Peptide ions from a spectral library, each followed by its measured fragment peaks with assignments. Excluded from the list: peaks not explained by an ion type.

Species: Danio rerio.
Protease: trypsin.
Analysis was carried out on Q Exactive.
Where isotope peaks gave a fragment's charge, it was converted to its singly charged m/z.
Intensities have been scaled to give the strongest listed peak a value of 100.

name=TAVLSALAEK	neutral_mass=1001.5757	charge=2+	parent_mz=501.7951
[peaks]
129.102 | 45.2% y1-H2O
130.086 | 15.3% y1-NH3
145.097 | 82.3% a2
147.113 | 31.0% y1
173.092 | 100.0% b2
254.149 | 9.2% b3-H2O
258.143 | 9.5% y2-H2O
272.159 | 31.8% b3
343.196 | 6.6% internal-SALA
347.191 | 11.9% y3
460.275 | 10.6% y4
618.344 | 44.1% y6
731.429 | 51.8% y7
830.495 | 41.3% y8
//
Estimated probability: 0.99

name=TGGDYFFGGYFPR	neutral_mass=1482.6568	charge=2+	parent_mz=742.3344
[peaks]
120.081 | 55.3% Imm-F
131.082 | 9.0% a2
136.076 | 52.1% Imm-Y
159.076 | 24.0% b2
175.119 | 10.7% y1
216.098 | 14.0% b3
230.077 | 8.1% internal-GGD
255.145 | 19.3% y2-NH3
272.172 | 18.4% y2
283.143 | 6.7% internal-YF-CO
311.138 | 5.4% internal-YF
313.114 | 6.2% b4-H2O
331.124 | 36.1% b4
419.241 | 10.1% y3
466.191 | 8.8% a5
476.176 | 4.3% b5-H2O
494.189 | 8.0% b5
582.300 | 4.7% y4
623.243 | 4.7% b6-H2O
639.326 | 10.4% y5
696.345 | 67.2% y6
843.414 | 100.0% y7
990.483 | 71.7% y8
1153.551 | 26.2% y9
//
Estimated probability: 0.99

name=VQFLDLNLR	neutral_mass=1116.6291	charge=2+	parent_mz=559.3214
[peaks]
101.072 | 2.3% Imm-Q
120.081 | 12.6% Imm-F
158.092 | 2.2% y1-NH3
175.119 | 10.7% y1
200.139 | 7.4% a2
201.122 | 4.2% internal-LD-CO
211.107 | 16.7% b2-NH3
228.134 | 44.1% b2
229.118 | 1.4% internal-LD
271.173 | 2.7% y2-NH3
288.202 | 3.4% y2
343.161 | 1.2% internal-DLN
375.203 | 5.3% b3
376.185 | 2.4% internal-FLD
385.217 | 1.8% y3-NH3
402.244 | 2.9% y3
515.329 | 29.6% y4
630.356 | 26.3% y5
743.439 | 26.6% y6
873.479 | 1.3% y7-NH3
890.507 | 100.0% y7
1000.556 | 17.3% y8-H2O
1001.541 | 14.6% y8-NH3
1018.561 | 3.2% y8
//
Estimated probability: 0.99

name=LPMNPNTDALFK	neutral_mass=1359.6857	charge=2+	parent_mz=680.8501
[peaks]
104.053 | 18.9% Imm-M
120.081 | 86.2% Imm-F
129.102 | 49.5% y1-H2O
130.086 | 29.8% y1-NH3
147.113 | 52.9% y1
183.149 | 35.2% a2
201.105 | 32.0% internal-PM-CO
211.144 | 36.7% b2
212.103 | 17.3% internal-NP
216.097 | 14.5% internal-NT
229.100 | 36.5% internal-PM
276.169 | 6.9% y2-H2O
294.181 | 33.9% y2
324.175 | 12.9% b3-H2O
343.143 | 51.0% internal-PMN
407.267 | 6.9% y3
428.177 | 11.0% internal-PNTD
453.237 | 11.9% y8²⁺
456.226 | 19.0% b4
478.304 | 16.5% y4
612.299 | 13.5% internal-PNTDAL
905.472 | 100.0% y8
954.441 | 8.9% b9
1019.522 | 47.0% y9
1150.557 | 37.0% y10
1230.589 | 11.9% y11-NH3
1247.611 | 53.3% y11
1360.691 | 39.9% precursor
//
Estimated probability: 0.99

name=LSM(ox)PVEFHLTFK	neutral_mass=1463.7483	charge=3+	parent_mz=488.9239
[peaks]
110.072 | 20.5% Imm-H
120.081 | 100.0% Imm-F
129.102 | 36.9% y1-H2O
130.086 | 20.6% y1-NH3
147.113 | 49.1% y1
173.128 | 28.6% a2
201.123 | 12.1% b2
294.181 | 14.2% y2
326.172 | 5.3% internal-PVE
395.227 | 8.4% y3
414.176 | 4.5% internal-EFH
508.310 | 6.6% y4
610.298 | 6.5% internal-PVEFH
645.367 | 9.9% y5
792.438 | 11.1% y6
921.481 | 37.5% y7
1020.553 | 9.4% y8
1117.598 | 73.6% y9
//
Estimated probability: 0.99

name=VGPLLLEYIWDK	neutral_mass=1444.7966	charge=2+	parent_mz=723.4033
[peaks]
127.087 | 14.0% internal-GP-CO
129.102 | 18.7% a2
130.086 | 8.4% y1-NH3
136.076 | 11.9% Imm-Y
147.113 | 21.0% y1
155.081 | 32.8% internal-GP
157.097 | 8.7% b2
159.092 | 11.5% Imm-W
183.149 | 68.2% internal-PL-CO
199.180 | 9.4% internal-LL-CO
211.144 | 52.5% internal-PL
227.175 | 10.0% internal-LL
243.134 | 11.7% internal-LE
254.150 | 34.4% b3
262.140 | 29.2% y2
268.165 | 41.7% internal-GPL
293.113 | 7.4% internal-EY
324.228 | 21.8% internal-PLL
339.239 | 26.9% a4
356.216 | 6.7% internal-LLE
367.233 | 10.9% b4
381.250 | 19.9% internal-GPLL
406.197 | 27.7% internal-LEY
415.197 | 4.8% internal-IWD
448.218 | 70.7% y3
452.323 | 16.5% a5
480.318 | 11.2% b5
519.281 | 16.7% internal-LLEY
561.303 | 21.6% y4
729.417 | 5.5% internal-PLLLEY
835.398 | 6.2% y6-H2O
853.409 | 49.4% y6
966.491 | 100.0% y7
1079.576 | 78.0% y8
1192.661 | 26.1% y9
1289.713 | 25.8% y10
1346.738 | 9.1% y11
//
Estimated probability: 0.99